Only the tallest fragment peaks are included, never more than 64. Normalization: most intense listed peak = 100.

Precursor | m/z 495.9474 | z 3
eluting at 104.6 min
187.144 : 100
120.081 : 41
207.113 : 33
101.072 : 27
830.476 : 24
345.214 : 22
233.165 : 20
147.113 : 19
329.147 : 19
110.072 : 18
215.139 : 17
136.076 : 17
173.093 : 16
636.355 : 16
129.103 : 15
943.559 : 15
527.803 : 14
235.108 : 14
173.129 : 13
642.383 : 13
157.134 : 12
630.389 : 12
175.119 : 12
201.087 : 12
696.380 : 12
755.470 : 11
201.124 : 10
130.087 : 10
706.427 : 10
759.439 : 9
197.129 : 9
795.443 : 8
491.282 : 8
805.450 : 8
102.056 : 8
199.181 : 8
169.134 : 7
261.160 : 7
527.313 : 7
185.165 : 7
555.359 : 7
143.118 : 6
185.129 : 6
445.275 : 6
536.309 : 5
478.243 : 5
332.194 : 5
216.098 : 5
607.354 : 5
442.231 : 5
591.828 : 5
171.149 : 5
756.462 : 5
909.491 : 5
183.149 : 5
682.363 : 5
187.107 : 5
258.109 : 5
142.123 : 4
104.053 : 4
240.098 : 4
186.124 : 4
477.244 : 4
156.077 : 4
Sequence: TIAEQLAEK[Carbamidomethyl]INAK
P(correct): 0.90
Runners-up: -
Modified residues: carbamidomethylation on K9; Calculated mass: 1484.8199 Da; Mass error: +0.3 ppm; Backbone bonds with an ion: 9 of 12; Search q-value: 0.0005
Ions assigned: y1 +K = 147.113, y3 +NA = 332.194, y4 +I = 445.275, y5 +K[Carbamidomethyl] = 630.389, y6 +E = 759.439, y7 +A = 830.476, y8 +L = 943.559, y9^2+ +Q = 536.309, y11^2+ +AE = 636.355, b2 +TI = 215.139, y1-18 = 129.103, y1-17 = 130.087, y2-17 = 201.124, y9-17^2+ = 527.803, y10-18^2+ = 591.828, b2-18 = 197.129, a2 = 187.144, int(AEQ) = 329.147, int(IAEQ) = 442.231, imm Q = 101.072, imm E = 102.056

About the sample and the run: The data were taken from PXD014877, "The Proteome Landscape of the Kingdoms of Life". Proteolysis was carried out with trypsin. Peptides were fragmented with HCD and the spectra were recorded on Q Exactive.